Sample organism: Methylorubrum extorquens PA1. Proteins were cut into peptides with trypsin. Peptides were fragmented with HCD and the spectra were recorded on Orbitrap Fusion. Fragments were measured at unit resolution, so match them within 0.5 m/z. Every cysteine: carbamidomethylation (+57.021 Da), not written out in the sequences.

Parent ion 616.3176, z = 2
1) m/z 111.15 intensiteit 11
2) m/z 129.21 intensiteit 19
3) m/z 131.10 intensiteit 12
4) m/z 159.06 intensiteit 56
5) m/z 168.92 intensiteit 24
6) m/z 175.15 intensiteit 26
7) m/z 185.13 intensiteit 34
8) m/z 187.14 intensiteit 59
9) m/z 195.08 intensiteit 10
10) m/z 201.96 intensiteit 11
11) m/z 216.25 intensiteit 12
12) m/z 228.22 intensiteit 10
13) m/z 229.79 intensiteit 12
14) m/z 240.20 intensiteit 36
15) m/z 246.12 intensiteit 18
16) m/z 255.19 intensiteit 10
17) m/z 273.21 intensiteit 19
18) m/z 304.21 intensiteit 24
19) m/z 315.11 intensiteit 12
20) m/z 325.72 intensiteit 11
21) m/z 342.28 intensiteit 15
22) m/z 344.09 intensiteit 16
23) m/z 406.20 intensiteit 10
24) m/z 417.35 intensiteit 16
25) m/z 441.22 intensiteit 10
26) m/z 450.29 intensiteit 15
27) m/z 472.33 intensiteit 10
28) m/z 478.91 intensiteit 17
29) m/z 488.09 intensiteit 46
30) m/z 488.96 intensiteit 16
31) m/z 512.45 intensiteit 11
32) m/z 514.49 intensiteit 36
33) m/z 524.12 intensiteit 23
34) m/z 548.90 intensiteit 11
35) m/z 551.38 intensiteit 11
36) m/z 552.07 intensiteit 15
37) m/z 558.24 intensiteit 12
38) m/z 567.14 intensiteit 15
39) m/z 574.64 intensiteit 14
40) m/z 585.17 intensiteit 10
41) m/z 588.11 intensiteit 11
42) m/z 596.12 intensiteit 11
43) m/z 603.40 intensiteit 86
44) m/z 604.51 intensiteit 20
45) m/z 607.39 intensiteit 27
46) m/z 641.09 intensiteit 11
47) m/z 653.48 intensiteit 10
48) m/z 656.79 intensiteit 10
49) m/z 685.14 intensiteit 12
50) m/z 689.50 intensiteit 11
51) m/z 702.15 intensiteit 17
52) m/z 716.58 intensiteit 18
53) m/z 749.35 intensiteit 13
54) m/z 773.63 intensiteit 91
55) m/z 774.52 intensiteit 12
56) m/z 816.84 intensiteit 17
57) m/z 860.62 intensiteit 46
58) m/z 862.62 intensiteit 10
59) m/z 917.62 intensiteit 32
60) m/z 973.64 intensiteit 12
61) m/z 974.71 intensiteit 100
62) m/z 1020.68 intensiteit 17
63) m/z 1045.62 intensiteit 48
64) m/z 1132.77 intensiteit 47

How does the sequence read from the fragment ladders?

Precursor at m/z 616.3176 and 2+, hence neutral mass 1230.621 Da.

y series | from C-terminus | start H2O + H+ (19.018):
y1 175.15: +156.13 = R
y2 304.21: +129.06 = E
y3 417.35: +113.14 = L/I
y? 603.40: +186.05 = a gap that fits W, or A + D, or E + G, or S + V (order open)
y? 716.58: +113.18 = L/I
y? 773.63: +57.05 = G
y? 860.62: +86.99 = S
y? 917.62: +57.00 = G
y? 974.71: +57.09 = G
y? 1045.62: +70.91 = A
y? 1132.77: +87.15 = S
Between the last y ion and the whole peptide (MH+): 98.86 = V

b ladder, starting at 1.007 for a proton, read from the N-terminus:
b? 187.14: +186.13 = a gap that fits W, or A + D, or E + G, or S + V (order open)
b? 315.11: +127.97 = a gap that fits K/Q, or A + G (order open)

These singly charged ions give only part of the sequence: VSAGGSGL{186.05}LER. Read L as L or I.

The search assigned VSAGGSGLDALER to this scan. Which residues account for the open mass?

The gap of 186.05 is DA, calculated 186.064.
The peptide's calculated mass is 1230.620 Da.

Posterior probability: 0.99
Ion assignments:
175.15 → y(1)
304.21 → y(2)
417.35 → y(3)
603.40 → y(5)
716.58 → y(6)
773.63 → y(7)
860.62 → y(8)
917.62 → y(9)
974.71 → y(10)
488.09 → y(10) 2+
1045.62 → y(11)
1132.77 → y(12)
567.14 → y(12) 2+
187.14 → b(2)
315.11 → b(4)
240.20 → b(3)-H2O
441.22 → b(6)-H2O
159.06 → a(2)
607.39 → p-H2O 2+
604.51 → y(5) isotope
774.52 → y(7) isotope